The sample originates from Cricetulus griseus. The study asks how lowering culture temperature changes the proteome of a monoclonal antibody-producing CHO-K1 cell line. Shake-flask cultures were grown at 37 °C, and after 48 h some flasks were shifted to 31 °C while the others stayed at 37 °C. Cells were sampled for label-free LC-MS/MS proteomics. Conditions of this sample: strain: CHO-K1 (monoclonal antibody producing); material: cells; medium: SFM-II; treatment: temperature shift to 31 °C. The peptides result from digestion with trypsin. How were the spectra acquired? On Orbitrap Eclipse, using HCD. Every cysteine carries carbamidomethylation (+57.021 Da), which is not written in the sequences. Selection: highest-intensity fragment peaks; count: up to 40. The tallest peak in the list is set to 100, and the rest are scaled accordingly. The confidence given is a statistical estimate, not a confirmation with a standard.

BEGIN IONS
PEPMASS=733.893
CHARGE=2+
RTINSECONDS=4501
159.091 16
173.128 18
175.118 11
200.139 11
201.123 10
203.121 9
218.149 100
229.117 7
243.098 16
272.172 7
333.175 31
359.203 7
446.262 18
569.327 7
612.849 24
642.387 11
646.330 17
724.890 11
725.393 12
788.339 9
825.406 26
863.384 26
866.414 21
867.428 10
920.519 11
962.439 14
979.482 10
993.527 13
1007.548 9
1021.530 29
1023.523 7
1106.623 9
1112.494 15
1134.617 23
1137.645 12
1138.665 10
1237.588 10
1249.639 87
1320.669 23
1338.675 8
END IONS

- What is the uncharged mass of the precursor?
  The m/z less the proton mass (1.00728), all multiplied by 2, is 1465.771 Da.

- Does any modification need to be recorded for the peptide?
  Yes, this peptide carries acetylation on the N-terminus.

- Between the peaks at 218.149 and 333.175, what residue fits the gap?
  Between the peaks lies a gap of 115.026, matching aspartate (D), for which the residue mass is 115.027.

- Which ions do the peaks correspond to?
  - 218.149: y2 +AK
- 333.175: y3 +D
- 446.262: y4 +L
- 642.387: y6 +PV
- 1137.645: y10
- 569.327: y10^2
- 612.849: y11^2 +S
- 243.098: b2 +[+42.0106]-AE
- 825.406: b7
- 1021.530: b9 +PV
- 1134.617: b10 +L
- 1249.639: b11 +D
- 1320.669: b12 +A
- 200.139: y2-H2O
- 201.123: y2-NH3
- 993.527: a9
- 1106.623: a10
- 724.890: p-H2O^2
- 725.393: p-NH3^2
- 229.117: internal-LD

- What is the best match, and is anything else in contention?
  {"[+42.0106]-AESPLREPVLDAK": 0.99}

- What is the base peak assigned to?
  The peak at m/z 218.149 is the ion y2, which here means the last 2 residues (AK), charge 1+.

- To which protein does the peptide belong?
  COMM domain-containing protein 6 (H671_1g3084, A0A061IHK2), residues 85 to 97; number of other genes with the same peptide: 1.

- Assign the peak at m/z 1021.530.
  m/z 1021.530 is assigned as b9, that is, the first 9 residues (AESPLREPV), charge 1+.

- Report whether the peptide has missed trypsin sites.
  1, on the C-terminal side of R6.